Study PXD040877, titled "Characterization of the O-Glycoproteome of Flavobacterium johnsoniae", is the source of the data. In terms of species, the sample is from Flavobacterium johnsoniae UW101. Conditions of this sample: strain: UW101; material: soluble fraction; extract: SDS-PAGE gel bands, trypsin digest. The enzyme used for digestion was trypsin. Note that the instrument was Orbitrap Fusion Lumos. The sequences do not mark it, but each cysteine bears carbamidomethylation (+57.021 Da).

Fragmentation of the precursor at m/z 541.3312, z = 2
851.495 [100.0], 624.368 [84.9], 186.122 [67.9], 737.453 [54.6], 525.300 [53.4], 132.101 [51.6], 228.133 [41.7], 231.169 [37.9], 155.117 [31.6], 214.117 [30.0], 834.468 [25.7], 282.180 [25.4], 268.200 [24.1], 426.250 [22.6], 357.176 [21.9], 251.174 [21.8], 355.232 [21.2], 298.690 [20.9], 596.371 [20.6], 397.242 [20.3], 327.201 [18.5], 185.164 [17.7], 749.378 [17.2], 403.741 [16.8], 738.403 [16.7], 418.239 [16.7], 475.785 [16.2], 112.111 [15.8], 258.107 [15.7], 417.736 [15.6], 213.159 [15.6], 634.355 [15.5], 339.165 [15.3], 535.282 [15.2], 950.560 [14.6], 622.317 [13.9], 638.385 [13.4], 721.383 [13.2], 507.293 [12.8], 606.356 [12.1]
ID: (+26)-IKEQVLNVL [90%]
Modified residues: an acetaldehyde adduct on the N-terminus
Mass error: -6.0 ppm
Matched intensity: 78%
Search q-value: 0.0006
Protein match: YicC family protein (Fjoh_0741, A5FLY7)
Residues: 278-286
Species: Flavobacterium johnsoniae
Stretches of unproven order: I1-K2
Peaks accounted for: a1 at 112.111; y1 at 132.101; int(NV-CO) at 186.122; y2-H2O at 213.159; int(NV) at 214.117; int(QV) at 228.133; y2 at 231.169; b2-NH3 at 251.174; int(EQ) at 258.107; b2 at 268.200; y3-H2O at 327.201; int(EQV-H2O) at 339.165; int(EQV) at 357.176; b3 at 397.242; b7-NH3++ at 417.736; b7-NH3++ isotope at 418.239; b7++ at 426.250; b8++ at 475.785; b4-H2O at 507.293; b4 at 525.300; a5 at 596.371; b5-H2O at 606.356; b5 at 624.368; b6 at 737.453; b7-NH3 at 834.468; b7 at 851.495; b8 at 950.560